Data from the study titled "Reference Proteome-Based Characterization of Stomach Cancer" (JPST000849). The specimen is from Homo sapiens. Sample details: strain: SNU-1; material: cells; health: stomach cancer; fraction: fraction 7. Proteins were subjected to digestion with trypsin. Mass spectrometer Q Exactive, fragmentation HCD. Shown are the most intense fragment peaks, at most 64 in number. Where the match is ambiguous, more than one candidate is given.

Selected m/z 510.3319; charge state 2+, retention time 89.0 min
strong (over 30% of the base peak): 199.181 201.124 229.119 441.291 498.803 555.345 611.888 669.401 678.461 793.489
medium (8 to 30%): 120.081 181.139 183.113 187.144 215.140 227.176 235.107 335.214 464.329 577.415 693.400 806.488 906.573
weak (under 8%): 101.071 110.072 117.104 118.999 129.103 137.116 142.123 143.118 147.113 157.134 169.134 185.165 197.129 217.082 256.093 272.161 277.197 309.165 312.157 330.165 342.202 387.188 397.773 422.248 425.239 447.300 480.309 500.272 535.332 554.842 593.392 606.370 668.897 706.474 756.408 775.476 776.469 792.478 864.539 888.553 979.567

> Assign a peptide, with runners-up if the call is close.
1) ILDTLGLLR(+6.02)	firm

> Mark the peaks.
181.139 -> y1; 464.329 -> y4; 577.415 -> y5; 678.461 -> y6; 793.489 -> y7; 906.573 -> y8; 227.176 -> b2; 342.202 -> b3; 277.197 -> y2-NH3; 447.300 -> y4-NH3; 775.476 -> y7-H2O; 776.469 -> y7-NH3; 425.239 -> b4-H2O; 199.181 -> a2; 272.161 -> internal TLG; 312.157 -> internal LDT-H2O; 330.165 -> internal LDT; 387.188 -> internal DTLG

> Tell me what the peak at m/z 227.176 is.
Assignment for m/z 227.176: b2, i.e. the first 2 residues (IL), charge 1+.

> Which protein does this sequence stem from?
Kanadaptin (SLC4A1AP, Q9BWU0), residues 383 to 391.